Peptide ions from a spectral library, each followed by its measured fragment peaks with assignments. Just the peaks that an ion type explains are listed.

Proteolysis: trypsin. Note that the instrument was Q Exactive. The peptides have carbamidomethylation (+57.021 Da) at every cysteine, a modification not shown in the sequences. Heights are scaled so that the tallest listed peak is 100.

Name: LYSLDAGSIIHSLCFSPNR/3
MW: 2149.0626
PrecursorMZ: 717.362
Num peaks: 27
110.072 14 imm(H)
120.081 8 imm(F)
136.076 100 imm(Y)
173.128 20 internal SL-28
201.123 10 internal SL
249.160 81 a(2)
251.103 7 internal YS
277.154 26 b(2)
316.151 12 internal SLD
331.124 7 internal DAGS
346.177 17 b(3)-18
364.187 11 b(3)
386.216 10 y(3)
473.247 11 y(4)
559.263 17 y(9)^2+
615.803 6 y(10)^2+
620.317 9 y(5)
744.374 8 y(13)^2+
779.894 16 y(14)^2+
837.407 15 y(15)^2+
837.907 19 y(15)^2+ 13C
893.433 16 y(7)
937.467 21 y(17)^2+
980.462 47 y(8)
1117.520 49 y(9)
1230.604 28 y(10)
1487.736 5 y(13)
Confidence: 0.99

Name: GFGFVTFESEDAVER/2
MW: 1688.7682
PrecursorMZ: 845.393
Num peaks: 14
120.081 52 imm(F)
175.120 23 y(1)
177.102 23 a(2)
205.097 27 b(2)
262.119 39 b(3)
381.191 28 a(4)
409.184 7 b(4)
474.266 27 y(4)
589.288 9 y(5)
805.366 38 y(7)
934.416 38 y(8)
1081.473 51 y(9)
1182.521 100 y(10)
1281.603 38 y(11)
Confidence: 0.99

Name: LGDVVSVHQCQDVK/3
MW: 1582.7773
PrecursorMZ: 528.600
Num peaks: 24
110.071 30 imm(H)
129.102 50 y(1)-18
130.086 40 y(1)-17
143.118 32 a(2)
147.113 75 y(1)
171.113 46 b(2)
187.108 50 internal VS
215.102 22 internal DV
246.181 100 y(2)
266.124 12 internal HQ
272.123 64 internal GDV
286.140 70 b(3)
457.712 51 y(7)^2+
550.759 41 y(9)^2+
600.296 45 y(10)^2+
649.294 33 y(5)
649.829 16 y(11)^2+
735.857 37 y(13)^2+
760.330 18 y(6)-17
777.354 46 y(6)
914.416 93 y(7)
1013.474 18 y(8)
1100.510 75 y(9)
1199.578 16 y(10)
Confidence: 0.99

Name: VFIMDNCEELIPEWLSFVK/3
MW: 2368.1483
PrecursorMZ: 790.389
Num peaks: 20
102.055 15 imm(E)
120.081 21 imm(F)
147.113 8 y(1)
159.091 5 imm(W)
199.108 9 internal PE-28
219.149 18 a(2)
227.102 19 internal PE
247.144 20 b(2)
275.082 4 internal NC
413.181 8 internal PEW
419.125 5 internal CEE
480.281 7 y(4)
503.272 39 y(8)^2+
526.263 6 internal IPEW
593.361 8 y(5)
779.444 23 y(6)
908.486 8 y(7)
1005.544 100 y(8)
1009.408 6 b(8)
1138.449 9 b(9)
Confidence: 0.99

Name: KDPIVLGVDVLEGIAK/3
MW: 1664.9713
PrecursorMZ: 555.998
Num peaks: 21
129.102 100 y(1)-18
130.086 22 y(1)-17
147.113 44 y(1)
183.150 21 internal PI-28
200.139 11 y(2)-18
201.124 11 y(2)-17
211.144 43 internal PI
218.151 51 y(2)
244.130 18 b(2)
300.155 15 internal LEG
310.211 21 internal PIV
388.255 22 y(4)
454.264 11 b(4)
517.298 51 y(5)
553.333 77 b(5)
630.383 74 y(6)
723.440 58 b(7)
729.453 37 y(7)
844.478 51 y(8)
937.538 41 b(9)
1000.559 18 y(10)
Confidence: 0.99